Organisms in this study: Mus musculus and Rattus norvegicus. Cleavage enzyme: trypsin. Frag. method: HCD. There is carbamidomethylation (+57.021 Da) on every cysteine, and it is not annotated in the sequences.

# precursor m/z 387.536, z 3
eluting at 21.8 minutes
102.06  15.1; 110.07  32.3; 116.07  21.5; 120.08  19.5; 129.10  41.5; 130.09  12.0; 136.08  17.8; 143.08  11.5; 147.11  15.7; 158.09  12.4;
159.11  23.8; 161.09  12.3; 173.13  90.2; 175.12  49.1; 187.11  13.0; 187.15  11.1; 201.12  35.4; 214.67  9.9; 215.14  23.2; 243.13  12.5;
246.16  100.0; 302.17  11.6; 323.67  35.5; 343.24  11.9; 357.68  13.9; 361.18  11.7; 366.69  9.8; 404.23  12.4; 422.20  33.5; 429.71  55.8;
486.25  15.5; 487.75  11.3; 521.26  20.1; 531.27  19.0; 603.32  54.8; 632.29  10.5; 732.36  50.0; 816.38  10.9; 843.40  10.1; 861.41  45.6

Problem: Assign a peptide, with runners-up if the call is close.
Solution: {"VSLEEGGKDAR": "confident, 99%"}

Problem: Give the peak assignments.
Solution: 102.06: imm. E, 158.09: y1-NH3+, 159.11: a2+, 173.13: int. SL-CO, 175.12: y1+, 187.11: b2+, 201.12: int. SL, 215.14: int. LE-CO, 243.13: int. LE, 246.16: y2+, 302.17: y6++, 357.68: y7-H2O++, 361.18: y3+, 366.69: y7++, 422.20: y8-H2O++, 487.75: y9++, 531.27: y10++, 603.32: y6+, 732.36: y7+, 843.40: y8-H2O+, 861.41: y8+

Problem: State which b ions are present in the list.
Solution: b2.

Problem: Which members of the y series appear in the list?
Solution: y1, y2, y3, y6, y7, y8, y9 and y10.

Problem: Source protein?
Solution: Protein Aster-A (Gramd1a, Q3KR56, Rattus norvegicus), residues 539 to 549.